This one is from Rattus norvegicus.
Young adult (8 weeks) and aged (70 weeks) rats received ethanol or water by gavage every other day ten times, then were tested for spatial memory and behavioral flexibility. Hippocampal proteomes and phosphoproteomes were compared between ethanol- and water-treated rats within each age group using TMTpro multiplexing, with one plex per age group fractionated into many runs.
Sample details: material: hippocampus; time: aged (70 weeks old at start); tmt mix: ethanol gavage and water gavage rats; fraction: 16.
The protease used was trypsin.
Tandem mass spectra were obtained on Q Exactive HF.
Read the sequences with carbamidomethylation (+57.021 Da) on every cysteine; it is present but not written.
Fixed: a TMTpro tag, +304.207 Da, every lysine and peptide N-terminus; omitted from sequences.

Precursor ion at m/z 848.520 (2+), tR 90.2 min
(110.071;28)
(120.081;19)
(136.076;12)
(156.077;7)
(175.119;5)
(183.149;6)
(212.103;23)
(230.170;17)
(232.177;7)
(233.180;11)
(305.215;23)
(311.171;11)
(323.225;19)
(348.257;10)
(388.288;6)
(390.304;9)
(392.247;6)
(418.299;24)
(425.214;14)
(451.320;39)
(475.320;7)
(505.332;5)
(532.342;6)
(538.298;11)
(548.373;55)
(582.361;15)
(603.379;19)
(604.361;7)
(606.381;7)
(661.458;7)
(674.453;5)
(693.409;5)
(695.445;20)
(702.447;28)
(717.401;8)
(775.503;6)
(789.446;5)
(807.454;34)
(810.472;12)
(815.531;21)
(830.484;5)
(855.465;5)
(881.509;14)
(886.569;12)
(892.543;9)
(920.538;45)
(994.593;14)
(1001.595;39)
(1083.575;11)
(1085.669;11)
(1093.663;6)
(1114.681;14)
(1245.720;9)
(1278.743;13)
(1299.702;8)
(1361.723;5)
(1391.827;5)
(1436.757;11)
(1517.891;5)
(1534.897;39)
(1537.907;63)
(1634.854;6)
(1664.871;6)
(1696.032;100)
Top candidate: LGGAVLADIMK (prob. 99%)
Modifications: only the fixed ones; Share of listed intensity explained: 43%; Backbone bonds with an ion: 10 of 10; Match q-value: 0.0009; Protein match: Actin-related protein 2 (Actr2, Q5M7U6); Residues: 356-366; Measured neutral mass: 1695.025 Da; Peptide ends: one end was not made by the enzyme; Residues whose order the peaks leave open: none
Fragment matches:
ion	m/z
whole tag	305.215
a1	390.304
b1	418.299
y1	451.320
b2	475.320
b3	532.342
y2	582.361
b4	603.379
a5	674.453
y3	695.445
b5	702.447
y4	810.472
b6	815.531
y5	881.509
b7	886.569
y6	994.593
b8	1001.595
y7	1093.663
b9	1114.681
b10	1245.720
y10	1278.743
precursor	1696.032